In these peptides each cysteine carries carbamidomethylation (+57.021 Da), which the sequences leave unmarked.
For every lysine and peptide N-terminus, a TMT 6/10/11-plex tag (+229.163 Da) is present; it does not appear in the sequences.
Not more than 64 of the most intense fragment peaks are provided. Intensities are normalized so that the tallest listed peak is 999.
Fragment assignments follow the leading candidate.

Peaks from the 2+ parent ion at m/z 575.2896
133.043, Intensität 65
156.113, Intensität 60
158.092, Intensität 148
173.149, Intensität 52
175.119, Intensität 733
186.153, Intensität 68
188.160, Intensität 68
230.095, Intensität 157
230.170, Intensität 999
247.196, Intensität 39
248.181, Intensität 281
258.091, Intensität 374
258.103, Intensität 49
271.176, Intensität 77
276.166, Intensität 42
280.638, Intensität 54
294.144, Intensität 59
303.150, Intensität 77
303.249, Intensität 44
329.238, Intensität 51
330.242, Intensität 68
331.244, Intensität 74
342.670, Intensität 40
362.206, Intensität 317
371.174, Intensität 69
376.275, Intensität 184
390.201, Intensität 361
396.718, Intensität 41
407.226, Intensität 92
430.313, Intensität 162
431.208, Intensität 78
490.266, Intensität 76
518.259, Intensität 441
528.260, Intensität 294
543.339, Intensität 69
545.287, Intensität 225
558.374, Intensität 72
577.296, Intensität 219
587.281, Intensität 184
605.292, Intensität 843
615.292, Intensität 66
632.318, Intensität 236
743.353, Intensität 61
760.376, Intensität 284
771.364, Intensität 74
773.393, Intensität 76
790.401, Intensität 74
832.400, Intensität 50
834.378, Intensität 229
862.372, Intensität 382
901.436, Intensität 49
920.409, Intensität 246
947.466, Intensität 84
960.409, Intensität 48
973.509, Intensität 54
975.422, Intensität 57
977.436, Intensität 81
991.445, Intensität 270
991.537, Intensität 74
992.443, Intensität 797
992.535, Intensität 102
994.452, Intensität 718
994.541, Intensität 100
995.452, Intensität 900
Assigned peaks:
175.119  y(1)
545.287  y(4)
632.318  y(5)
760.376  y(6)
390.201  b(1)
518.259  b(2)
605.292  b(3)
862.372  b(5)
158.092  y(1)-NH3
271.176  y(2)-NH3
431.208  y(3)-NH3
528.260  y(4)-NH3
615.292  y(5)-NH3
743.353  y(6)-NH3
587.281  b(3)-H2O
362.206  a(1)
490.266  a(2)
577.296  a(3)
834.378  a(5)
230.095  PC-CO internal
258.091  PC internal
371.174  PCL internal
133.043  Imm-C(cam)
230.170  intact tag
Top candidate: CQSPCLR - very high, 99%
Modified residues: only the fixed ones; Molecular formula: C43[13C]4H81N14[15N]O14S2; Calculated mass: 1148.5633 Da; Mass error: +1.1 ppm; Backbone bonds with an ion: 5 of 6; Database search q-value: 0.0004; Taxon: Homo sapiens; Order not shown by the fragments: P4-C5

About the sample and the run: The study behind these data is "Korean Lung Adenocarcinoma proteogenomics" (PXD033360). Sample from Homo sapiens. The proteins had been digested by trypsin. Spectra were acquired by HCD fragmentation; the instrument was Q Exactive.